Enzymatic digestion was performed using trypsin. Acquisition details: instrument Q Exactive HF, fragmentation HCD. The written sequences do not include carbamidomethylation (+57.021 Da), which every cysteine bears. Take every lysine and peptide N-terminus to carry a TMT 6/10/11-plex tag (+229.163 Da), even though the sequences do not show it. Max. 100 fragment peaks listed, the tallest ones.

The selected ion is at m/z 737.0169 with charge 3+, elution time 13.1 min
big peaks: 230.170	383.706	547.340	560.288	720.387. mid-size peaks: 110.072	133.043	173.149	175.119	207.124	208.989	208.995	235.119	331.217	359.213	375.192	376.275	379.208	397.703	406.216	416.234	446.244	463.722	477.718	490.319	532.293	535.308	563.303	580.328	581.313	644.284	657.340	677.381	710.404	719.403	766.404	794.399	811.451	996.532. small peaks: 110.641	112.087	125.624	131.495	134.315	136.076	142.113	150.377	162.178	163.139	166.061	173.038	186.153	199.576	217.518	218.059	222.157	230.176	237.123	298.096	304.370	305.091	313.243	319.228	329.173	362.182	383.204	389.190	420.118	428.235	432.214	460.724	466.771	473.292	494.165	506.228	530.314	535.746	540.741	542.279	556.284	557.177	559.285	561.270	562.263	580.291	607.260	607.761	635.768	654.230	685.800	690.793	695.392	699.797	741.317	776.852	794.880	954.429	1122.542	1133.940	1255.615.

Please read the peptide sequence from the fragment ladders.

A neutral mass of 2208.029 Da follows from the precursor at m/z 737.0169 with charge 3+.

y ladder from the C-terminus, baseline water + proton = 19.018:
y1 376.275: +357.257 = K(+229.16)
y2 490.319: +114.044 = N
y3 547.340: +57.021 = G
y4 710.404: +163.064 = Y
y5 811.451: +101.047 = T
y7 996.532: +185.081 = a gap that may be A + N, or G + Q (this step gives no order)
y 1255.615: +259.083 = a gap that may be C(+57.02) + V, or M + Q (this step gives no order)
Taking the last y ion from MH+ leaves 953.42 = a gap that this step does not resolve

The b ladder begins at 1.007 (a proton) and is read from the N-terminus:
b1 359.213: +358.206 = E with the terminal +229.16
b2 446.244: +87.031 = S
b3 560.288: +114.044 = N
b4 657.340: +97.052 = P
b5 794.399: +137.059 = H
b6 954.429: +160.030 = C(+57.02)

That gives ESNPHC{259.083}{185.081}TYGNK; these steps do not settle the rest.

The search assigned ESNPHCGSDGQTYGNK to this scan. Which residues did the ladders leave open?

GSD weighs 259.080, for the gap of 259.083.
GQ weighs 185.080, for the gap of 185.081.
Whole peptide: calculated 2208.027 Da, measured 2208.029.

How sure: 99%
Fragment assignments: {"y(1)": 376.275, "y(2)": 490.319, "y(3)": 547.340, "y(4)": 710.404, "y(5)": 811.451, "y(7)": 996.532, "y(8)²⁺": 556.284, "y(10)": 1255.615, "y(12)²⁺": 776.852, "b(1)": 359.213, "b(2)": 446.244, "b(3)": 560.288, "b(4)": 657.340, "b(5)": 794.399, "b(5)²⁺": 397.703, "b(6)": 954.429, "b(6)²⁺": 477.718, "b(7)²⁺": 506.228, "b(9)²⁺": 607.260, "b(10)²⁺": 635.768, "b(11)²⁺": 699.797, "y(2)-NH3": 473.292, "y(3)-NH3": 530.314, "b(2)-H2O": 428.235, "b(3)-H2O": 542.279, "b(5)-NH3²⁺": 389.190, "b(8)-H2O²⁺": 540.741, "b(11)-H2O²⁺": 690.793, "b(12)-H2O²⁺": 741.317, "a(1)": 331.217, "a(3)": 532.293, "a(5)": 766.404, "internal-PH-CO": 207.124, "internal-CG": 218.059, "internal-PH": 235.119, "internal-HC": 298.096, "internal-CGS": 305.091, "internal-CGSD": 420.118, "internal-PHCGSD": 654.230, "Imm-H": 110.072, "Imm-C(cam)": 133.043, "Imm-Y": 136.076, "whole tag": 230.170, "b(9)²⁺ iso1": 607.761}